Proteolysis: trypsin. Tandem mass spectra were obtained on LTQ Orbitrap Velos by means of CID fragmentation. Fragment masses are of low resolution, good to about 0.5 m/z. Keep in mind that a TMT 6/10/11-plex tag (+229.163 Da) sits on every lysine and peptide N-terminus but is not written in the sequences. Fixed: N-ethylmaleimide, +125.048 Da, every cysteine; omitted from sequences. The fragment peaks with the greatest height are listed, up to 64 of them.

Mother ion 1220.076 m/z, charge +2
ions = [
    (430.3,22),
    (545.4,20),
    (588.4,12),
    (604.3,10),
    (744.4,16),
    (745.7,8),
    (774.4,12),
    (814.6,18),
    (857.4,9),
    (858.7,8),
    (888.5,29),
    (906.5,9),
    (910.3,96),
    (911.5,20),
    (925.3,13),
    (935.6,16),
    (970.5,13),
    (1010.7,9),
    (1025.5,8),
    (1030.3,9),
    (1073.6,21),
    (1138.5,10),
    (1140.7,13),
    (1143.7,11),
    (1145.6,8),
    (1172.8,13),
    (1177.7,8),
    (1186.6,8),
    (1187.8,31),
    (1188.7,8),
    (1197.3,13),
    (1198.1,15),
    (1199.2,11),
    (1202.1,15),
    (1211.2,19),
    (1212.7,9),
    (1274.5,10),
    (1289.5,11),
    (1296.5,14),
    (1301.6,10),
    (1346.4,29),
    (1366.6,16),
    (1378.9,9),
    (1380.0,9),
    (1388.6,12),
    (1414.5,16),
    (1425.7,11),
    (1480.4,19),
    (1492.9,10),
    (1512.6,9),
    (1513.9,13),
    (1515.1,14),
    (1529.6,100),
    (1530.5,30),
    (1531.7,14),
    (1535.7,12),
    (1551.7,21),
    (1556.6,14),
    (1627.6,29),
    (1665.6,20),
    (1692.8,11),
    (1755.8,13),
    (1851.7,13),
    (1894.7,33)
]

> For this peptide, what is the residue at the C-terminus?
That is arginine (R).

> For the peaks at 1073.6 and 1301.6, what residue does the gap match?
Peak-to-peak difference 228.0; matches cysteine (C) with N-ethylmaleimide, residue mass 228.1.

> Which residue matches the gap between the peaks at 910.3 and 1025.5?
Subtraction gives 115.2, which matches the residue mass of aspartate (D) (115.0).

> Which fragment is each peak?
430.3 = y(4), 545.4 = y(5) +D, 910.3 = y(8) +YSD, 1025.5 = y(9) +D, 1138.5 = y(10) +L, 1366.6 = y(11) +C, 1480.4 = y(12) +N, 1551.7 = y(13) +A, 1665.6 = y(14) +N, 1851.7 = y(15) +W, 588.4 = b(4), 774.4 = b(5) +W, 888.5 = b(6) +N, 1073.6 = b(8) +AN, 1301.6 = b(9) +C, 1414.5 = b(10) +L, 1529.6 = b(11) +D, 1692.8 = b(12) +Y, 1894.7 = b(14) +SD, 1512.6 = b(11)-NH3, 1211.2 = prec-H2O(2+), 911.5 = y(8) M+1, 1530.5 = b(11) M+1

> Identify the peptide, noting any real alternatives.
  GIGMWNANCLDYSDDALAR | 99%

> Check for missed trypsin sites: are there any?
Zero missed sites.

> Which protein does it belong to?
Di-N-acetylchitobiase (Ctbs, Q8R242), residues 334 to 352.

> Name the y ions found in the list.
y4, y5, y8, y9, y10, y11, y12, y13, y14 and y15.